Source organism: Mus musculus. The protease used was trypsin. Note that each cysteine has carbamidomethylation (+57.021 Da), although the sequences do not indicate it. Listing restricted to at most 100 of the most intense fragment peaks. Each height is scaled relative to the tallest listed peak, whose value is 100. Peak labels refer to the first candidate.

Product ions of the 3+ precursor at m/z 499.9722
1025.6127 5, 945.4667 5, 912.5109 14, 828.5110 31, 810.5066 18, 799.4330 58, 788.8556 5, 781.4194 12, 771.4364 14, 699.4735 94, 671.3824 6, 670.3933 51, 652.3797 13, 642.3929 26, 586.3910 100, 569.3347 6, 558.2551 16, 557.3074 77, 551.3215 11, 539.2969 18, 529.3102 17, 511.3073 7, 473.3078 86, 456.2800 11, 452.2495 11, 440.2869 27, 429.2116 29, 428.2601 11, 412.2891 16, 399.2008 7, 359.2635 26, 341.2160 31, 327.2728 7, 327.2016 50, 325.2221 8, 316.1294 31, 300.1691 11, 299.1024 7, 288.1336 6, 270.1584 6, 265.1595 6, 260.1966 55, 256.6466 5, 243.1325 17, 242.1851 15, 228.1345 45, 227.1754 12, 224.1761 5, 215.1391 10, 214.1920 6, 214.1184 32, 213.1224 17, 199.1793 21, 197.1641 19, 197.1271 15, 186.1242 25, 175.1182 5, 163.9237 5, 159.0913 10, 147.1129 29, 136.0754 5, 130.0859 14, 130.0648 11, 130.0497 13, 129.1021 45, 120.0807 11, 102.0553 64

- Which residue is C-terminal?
  Lysine, K.

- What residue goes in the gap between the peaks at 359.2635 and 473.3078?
  Gap of 114.0443 observed, consistent with residue mass 114.0429 for asparagine (N).

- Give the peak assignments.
  147.1129: y1
260.1966: y2
359.2635: y3
473.3078: y4
586.3910: y5
699.4735: y6
828.5110: y7
242.1851: b2
428.2601: b3
557.3074: b4
670.3933: b5
799.4330: b6
912.5109: b7
1025.6127: b8
129.1021: y1-H2O
130.0859: y1-NH3
456.2800: y4-NH3
810.5066: y7-H2O
224.1761: b2-H2O
539.2969: b4-H2O
652.3797: b5-H2O
781.4194: b6-H2O
214.1920: a2
529.3102: a4
642.3929: a5
771.4364: a6
186.1242: NV-CO internal
199.1793: LI-CO internal
214.1184: NV internal
215.1391: EL-CO internal
227.1754: LI internal
228.1345: IN internal
243.1325: EL internal
288.1336: WE-CO internal
300.1691: IW internal
316.1294: WE internal
327.2016: INV internal
341.2160: LIN internal
429.2116: IWE internal
440.2869: LINV internal
558.2551: WELE internal
102.0553: Imm-E
159.0913: Imm-W

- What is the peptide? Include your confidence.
  - KIWELELINVLK (confidence 99%)

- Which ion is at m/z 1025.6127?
  Ion: b8. m/z: 1025.6127. Corresponds to the first 8 residues (KIWELELI), charge 1+.

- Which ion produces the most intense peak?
  m/z 586.3910: y5, the last 5 residues (INVLK), charge 1+.

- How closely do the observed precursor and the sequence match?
  The calculated m/z equals 499.9728; accordingly, the error equals -1.3 ppm.

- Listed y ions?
  y1, y2, y3, y4, y5, y6 and y7.